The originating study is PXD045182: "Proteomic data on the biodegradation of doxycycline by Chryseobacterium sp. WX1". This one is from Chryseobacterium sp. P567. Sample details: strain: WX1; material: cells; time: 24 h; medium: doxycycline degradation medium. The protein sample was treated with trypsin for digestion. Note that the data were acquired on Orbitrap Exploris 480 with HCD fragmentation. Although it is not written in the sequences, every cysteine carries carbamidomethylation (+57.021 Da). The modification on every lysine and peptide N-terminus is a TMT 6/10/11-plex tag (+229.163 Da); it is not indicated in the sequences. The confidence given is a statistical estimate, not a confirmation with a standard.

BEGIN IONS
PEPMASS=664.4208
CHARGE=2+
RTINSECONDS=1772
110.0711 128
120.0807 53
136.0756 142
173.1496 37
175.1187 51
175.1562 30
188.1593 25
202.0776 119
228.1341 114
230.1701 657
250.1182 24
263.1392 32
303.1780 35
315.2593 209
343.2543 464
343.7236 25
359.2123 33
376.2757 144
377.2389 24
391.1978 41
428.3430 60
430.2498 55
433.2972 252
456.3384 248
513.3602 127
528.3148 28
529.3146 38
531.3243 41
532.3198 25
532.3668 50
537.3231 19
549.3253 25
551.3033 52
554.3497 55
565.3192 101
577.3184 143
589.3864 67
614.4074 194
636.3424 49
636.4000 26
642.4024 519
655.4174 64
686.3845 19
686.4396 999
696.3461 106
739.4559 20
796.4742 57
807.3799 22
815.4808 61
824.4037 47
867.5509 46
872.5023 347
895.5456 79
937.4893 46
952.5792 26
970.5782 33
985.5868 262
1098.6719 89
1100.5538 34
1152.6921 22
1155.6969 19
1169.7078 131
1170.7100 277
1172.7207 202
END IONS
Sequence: LIGEPGVGK
ID confidence: 50%
Runners-up: IIGEPGVGK (50%)
Mass alone cannot separate the I and L versions.
Measured neutral mass: 1326.827 Da
Matched peaks, assuming the first: 376.2757 -> y(1); 433.2972 -> y(2); 532.3668 -> y(3); 589.3864 -> y(4); 686.4396 -> y(5); 343.7236 -> y(5)++; 815.4808 -> y(6); 872.5023 -> y(7); 985.5868 -> y(8); 343.2543 -> b(1); 456.3384 -> b(2); 513.3602 -> b(3); 642.4024 -> b(4); 739.4559 -> b(5); 796.4742 -> b(6); 895.5456 -> b(7); 315.2593 -> a(1); 428.3430 -> a(2); 614.4074 -> a(4); 867.5509 -> a(7); 655.4174 -> precursor-H2O++; 230.1701 -> tag ion